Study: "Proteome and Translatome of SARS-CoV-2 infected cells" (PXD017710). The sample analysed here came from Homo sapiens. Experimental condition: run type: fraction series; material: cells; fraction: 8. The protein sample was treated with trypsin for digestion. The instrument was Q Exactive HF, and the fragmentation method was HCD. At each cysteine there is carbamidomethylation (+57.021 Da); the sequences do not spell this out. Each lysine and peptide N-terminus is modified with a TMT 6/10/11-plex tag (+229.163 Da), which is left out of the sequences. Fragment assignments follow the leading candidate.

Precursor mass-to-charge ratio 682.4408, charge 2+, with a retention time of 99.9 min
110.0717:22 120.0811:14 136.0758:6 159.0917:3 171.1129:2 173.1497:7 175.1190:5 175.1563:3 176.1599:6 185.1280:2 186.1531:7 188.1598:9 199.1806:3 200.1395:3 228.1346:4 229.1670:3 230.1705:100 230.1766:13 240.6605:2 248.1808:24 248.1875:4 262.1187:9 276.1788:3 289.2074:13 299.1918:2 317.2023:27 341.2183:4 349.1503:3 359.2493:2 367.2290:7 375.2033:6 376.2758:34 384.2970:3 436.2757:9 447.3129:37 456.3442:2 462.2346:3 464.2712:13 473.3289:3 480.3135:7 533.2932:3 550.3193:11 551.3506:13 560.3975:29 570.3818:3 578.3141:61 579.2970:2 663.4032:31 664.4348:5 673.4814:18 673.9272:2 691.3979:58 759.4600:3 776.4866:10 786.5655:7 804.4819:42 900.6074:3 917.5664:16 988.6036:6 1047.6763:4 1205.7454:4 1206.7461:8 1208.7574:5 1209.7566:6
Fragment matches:
m/z 376.2758: y1 +K
m/z 447.3129: y2 +A
m/z 560.3975: y3 +I
m/z 673.4814: y4 +I
m/z 786.5655: y5 +L
m/z 900.6074: y6 +N
m/z 1047.6763: y7 +F
m/z 317.2023: b1 +S
m/z 464.2712: b2 +F
m/z 578.3141: b3 +N
m/z 691.3979: b4 +L
m/z 804.4819: b5 +I
m/z 917.5664: b6 +I
m/z 988.6036: b7 +A
m/z 359.2493: y1-NH3
m/z 289.2074: a1
m/z 436.2757: a2
m/z 550.3193: a3
m/z 663.4032: a4
m/z 776.4866: a5
m/z 673.9272: precursor-NH3 2+
m/z 185.1280: int(IA)
m/z 200.1395: int(NL-CO)
m/z 228.1346: int(NL)
m/z 262.1187: int(FN)
m/z 341.2183: int(NLI)
m/z 375.2033: int(FNL)
m/z 120.0811: F immonium
m/z 230.1705: cleaved tag
Best match: SFNLIIAK [0.99]
Monoisotopic mass: 1362.8641 Da
Error: +2.2 ppm
Bonds covered: 7 of 7
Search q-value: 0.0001
Neutral mass: 1362.867 Da
Stretches of unproven order: none